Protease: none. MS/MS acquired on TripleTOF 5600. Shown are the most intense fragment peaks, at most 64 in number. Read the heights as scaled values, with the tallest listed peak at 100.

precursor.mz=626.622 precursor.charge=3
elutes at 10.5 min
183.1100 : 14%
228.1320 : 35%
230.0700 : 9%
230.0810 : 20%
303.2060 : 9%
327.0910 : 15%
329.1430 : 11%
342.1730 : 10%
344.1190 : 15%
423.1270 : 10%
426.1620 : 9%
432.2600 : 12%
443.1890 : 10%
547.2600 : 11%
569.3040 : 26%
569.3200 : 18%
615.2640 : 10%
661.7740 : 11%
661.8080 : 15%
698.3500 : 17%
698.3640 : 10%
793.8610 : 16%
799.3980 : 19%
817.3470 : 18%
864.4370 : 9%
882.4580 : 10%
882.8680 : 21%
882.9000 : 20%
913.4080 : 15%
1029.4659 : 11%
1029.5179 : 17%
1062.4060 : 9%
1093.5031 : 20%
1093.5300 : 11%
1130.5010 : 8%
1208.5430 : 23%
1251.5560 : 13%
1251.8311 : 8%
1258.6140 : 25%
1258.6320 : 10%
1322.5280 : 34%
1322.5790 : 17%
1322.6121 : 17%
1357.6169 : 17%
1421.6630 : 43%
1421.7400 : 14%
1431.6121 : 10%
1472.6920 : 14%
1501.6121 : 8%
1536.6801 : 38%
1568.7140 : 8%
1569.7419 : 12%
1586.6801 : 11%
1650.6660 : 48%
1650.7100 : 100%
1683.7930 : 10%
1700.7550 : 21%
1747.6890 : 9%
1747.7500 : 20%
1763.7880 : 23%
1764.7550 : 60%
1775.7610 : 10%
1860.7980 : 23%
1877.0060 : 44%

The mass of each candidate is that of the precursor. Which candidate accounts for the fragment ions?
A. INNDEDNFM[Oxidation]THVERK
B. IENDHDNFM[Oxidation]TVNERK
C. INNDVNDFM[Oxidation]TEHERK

The answer is C.

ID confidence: 0.99
Fragment ions:
| m/z | ion |
|---|---|
| 432.2600 | y3 |
| 569.3200 | y4 |
| 698.3640 | y5 |
| 799.3980 | y6 |
| 1093.5031 | y8 |
| 547.2600 | y8++ |
| 1208.5430 | y9 |
| 1322.5790 | y10 |
| 1421.6630 | y11 |
| 1536.6801 | y12 |
| 1650.7100 | y13 |
| 1764.7550 | y14 |
| 882.8680 | y14++ |
| 228.1320 | b2 |
| 342.1730 | b3 |
| 1029.5179 | y8-CH4SO |
| 817.3470 | y13-NH3++ |
| 1700.7550 | y14-CH4SO |
| 1747.7500 | y14-NH3 |
| 1062.4060 | b9-NH3 |
| 329.1430 | int(NDV) |
| 344.1190 | int(NND) |
| 443.1890 | int(NNDV) |